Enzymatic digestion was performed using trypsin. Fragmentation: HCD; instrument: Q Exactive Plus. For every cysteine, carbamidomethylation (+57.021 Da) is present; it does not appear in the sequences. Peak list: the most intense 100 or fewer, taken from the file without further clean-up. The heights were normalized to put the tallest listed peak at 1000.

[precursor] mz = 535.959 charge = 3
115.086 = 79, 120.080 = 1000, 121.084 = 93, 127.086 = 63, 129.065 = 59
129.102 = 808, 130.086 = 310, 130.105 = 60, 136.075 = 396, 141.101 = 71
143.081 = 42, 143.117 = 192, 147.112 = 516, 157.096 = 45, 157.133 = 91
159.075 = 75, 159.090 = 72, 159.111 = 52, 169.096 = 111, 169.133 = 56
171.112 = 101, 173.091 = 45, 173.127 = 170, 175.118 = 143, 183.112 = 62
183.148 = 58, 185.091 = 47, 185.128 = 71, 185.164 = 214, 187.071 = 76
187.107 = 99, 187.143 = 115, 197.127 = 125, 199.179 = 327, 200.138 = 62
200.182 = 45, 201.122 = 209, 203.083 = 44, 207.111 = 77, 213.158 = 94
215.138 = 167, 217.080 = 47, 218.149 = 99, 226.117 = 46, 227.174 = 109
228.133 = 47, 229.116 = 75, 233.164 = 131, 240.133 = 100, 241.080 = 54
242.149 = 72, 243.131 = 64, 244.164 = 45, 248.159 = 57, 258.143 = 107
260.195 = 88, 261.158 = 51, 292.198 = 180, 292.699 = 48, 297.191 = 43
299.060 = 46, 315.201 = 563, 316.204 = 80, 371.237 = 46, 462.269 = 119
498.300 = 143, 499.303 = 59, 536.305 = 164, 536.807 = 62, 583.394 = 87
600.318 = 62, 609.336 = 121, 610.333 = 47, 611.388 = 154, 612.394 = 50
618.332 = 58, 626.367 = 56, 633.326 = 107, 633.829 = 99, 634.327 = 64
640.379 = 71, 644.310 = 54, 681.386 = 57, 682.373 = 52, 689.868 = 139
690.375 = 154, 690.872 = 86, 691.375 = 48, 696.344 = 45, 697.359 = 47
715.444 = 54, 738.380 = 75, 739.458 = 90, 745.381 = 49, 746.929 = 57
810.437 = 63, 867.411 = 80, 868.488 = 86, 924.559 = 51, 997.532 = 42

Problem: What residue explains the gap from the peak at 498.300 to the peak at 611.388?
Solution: It works out to 113.088, which fits leucine or isoleucine (L/I) (residue mass 113.084).

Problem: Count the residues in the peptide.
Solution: It has 13 residues.

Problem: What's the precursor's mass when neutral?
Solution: The m/z less the proton mass (1.00728), all multiplied by 3, is 1604.855 Da.

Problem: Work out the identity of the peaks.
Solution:
147.112	y1 +K
218.149	y2 +A
315.201	y3 +P
462.269	y4 +F
609.336	y5 +F
738.380	y6 +E
867.411	y7 +E
697.359	y11^2
213.158	b2 +VL
498.300	b4 +RE
611.388	b5 +I
868.488	b7 +QE
997.532	b8 +E
129.102	y1-H2O
130.086	y1-NH3
200.138	y2-H2O
201.122	y2-NH3
745.381	y12-NH3^2
297.191	b5-H2O^2
185.164	a2
583.394	a5
120.080	immonium F
121.084	immonium F 13C
130.105	y1-H2O 13C
316.204	y3 13C
499.303	b4 13C
612.394	b5 13C

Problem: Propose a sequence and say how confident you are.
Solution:
1. VLREIQEEFFPAK | 99%

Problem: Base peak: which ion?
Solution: For m/z 120.080, the assignment is immonium F: the immonium ion of phenylalanine.

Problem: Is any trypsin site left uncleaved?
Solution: Count: 1. Location: after R3.

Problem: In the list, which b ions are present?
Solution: b2, b4, b5, b7 and b8.

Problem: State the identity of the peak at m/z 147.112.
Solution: Identity of m/z 147.112: y1 - the last residue (K), charge 1+.